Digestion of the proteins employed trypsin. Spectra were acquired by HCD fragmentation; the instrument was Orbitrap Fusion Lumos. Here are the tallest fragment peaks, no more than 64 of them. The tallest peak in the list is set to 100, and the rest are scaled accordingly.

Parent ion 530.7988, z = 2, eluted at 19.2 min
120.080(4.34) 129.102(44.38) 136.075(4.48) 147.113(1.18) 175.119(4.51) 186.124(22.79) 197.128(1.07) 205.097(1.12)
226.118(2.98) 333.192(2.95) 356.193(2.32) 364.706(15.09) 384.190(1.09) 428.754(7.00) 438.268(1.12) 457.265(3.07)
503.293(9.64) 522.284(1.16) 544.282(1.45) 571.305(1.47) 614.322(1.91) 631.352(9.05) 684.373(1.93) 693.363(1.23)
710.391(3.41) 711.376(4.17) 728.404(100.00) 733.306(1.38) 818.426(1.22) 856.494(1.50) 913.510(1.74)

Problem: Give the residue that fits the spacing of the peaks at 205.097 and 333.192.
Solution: Between the peaks lies a gap of 128.095, matching lysine (K), for which the residue mass is 128.095.

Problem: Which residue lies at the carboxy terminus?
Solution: R, arginine.

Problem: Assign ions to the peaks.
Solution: 120.080 imm. F, 175.119 y1, 186.124 int GK, 205.097 b2, 226.118 int PQ, 333.192 b3, 356.193 y7-NH3++, 364.706 y7++, 384.190 int PQGT, 428.754 y8++, 457.265 y9++, 503.293 y5, 522.284 precursor-NH3++, 614.322 y6-NH3, 631.352 y6, 710.391 y7-H2O, 711.376 y7-NH3, 728.404 y7, 856.494 y8

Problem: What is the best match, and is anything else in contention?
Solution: FGKPQGTVAR
Match confidence: 0.99